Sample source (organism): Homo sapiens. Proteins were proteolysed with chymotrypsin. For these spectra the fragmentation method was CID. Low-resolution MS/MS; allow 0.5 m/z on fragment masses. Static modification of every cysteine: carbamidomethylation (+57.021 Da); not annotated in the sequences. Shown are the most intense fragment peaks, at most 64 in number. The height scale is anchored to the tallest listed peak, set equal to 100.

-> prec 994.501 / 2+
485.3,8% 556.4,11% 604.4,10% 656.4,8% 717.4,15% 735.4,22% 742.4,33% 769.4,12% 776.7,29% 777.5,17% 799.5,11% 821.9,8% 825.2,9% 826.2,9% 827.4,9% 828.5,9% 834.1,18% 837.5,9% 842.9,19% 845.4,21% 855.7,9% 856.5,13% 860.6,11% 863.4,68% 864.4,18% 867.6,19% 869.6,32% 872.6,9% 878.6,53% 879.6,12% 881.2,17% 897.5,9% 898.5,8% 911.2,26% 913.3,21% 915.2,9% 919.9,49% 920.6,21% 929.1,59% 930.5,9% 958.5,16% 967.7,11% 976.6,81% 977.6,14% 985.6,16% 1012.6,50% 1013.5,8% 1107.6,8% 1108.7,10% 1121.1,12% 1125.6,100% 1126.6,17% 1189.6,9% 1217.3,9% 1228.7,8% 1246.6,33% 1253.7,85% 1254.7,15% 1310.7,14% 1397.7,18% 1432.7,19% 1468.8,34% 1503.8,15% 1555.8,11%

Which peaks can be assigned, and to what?
735.4 [y8], 863.4 [y9], 976.6 [y10], 1189.6 [y13], 1246.6 [y14], 1432.7 [y16], 1503.8 [y17], 881.2 [y19++], 485.3 [b4], 556.4 [b5], 742.4 [b7], 799.5 [b8], 856.5 [b9], 913.3 [b10], 1012.6 [b11], 1125.6 [b12], 1253.7 [b13], 1310.7 [b14], 1397.7 [b15], 1468.8 [b16], 1555.8 [b17], 878.6 [b19++], 717.4 [y8-H2O], 845.4 [y9-H2O], 958.5 [y10-H2O], 1107.6 [b12-H2O], 1108.7 [b12-NH3], 828.5 [a9], 929.1 [b20++ or y20-H2O++], 985.6 [p-H2O++], 864.4 [y9 13C], 977.6 [y10 13C], 1013.5 [b11 13C], 1126.6 [b12 13C], 1254.7 [b13 13C]

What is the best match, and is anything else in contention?
LNEKAGEGGGVIQGSASEATL, confident, 99%

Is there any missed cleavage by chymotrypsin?
1 (after L1).